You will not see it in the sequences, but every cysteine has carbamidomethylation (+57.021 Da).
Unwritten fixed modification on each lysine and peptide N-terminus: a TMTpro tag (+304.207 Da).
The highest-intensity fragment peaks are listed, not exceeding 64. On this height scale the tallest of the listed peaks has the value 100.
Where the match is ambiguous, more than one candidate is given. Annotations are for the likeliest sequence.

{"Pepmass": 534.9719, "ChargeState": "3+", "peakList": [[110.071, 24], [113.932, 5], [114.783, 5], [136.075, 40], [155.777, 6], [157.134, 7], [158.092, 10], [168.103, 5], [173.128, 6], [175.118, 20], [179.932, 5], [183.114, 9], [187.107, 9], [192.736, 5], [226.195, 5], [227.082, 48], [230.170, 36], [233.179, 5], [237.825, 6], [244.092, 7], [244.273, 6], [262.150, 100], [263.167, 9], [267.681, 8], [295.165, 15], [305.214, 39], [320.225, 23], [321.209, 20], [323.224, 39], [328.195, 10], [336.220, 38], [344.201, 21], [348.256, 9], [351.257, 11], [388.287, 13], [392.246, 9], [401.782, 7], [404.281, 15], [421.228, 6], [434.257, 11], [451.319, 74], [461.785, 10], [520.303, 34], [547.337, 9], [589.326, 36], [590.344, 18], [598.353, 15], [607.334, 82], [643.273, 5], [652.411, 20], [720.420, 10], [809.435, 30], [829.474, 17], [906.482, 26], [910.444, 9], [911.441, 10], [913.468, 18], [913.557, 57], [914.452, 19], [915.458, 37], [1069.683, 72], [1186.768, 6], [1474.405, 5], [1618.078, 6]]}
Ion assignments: 451.319 is y1 +K, 598.353 is y2 +M(+15.99), 392.246 is b1 +S, 520.303 is b2 +Q, 607.334 is b3 +S, 720.420 is b4 +I, 906.482 is b6 +AD, 589.326 is b3-H2O, 305.214 is intact tag
Match: SQSIADVM(+15.99)K (0.99)
Molecular formula: C56[13C]14H121N13[15N]4O22S; Calculated mass: 1601.8944 Da; Precursor mass error: -0.3 ppm; Matched intensity: 25%; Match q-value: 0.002; Measured neutral mass: 1601.894 Da; Order taken from the database: A5-D6

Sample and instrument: The digest was prepared with trypsin. Data were collected on Orbitrap Exploris 480. Fragments with a clear isotope pattern were recalculated as singly charged ions.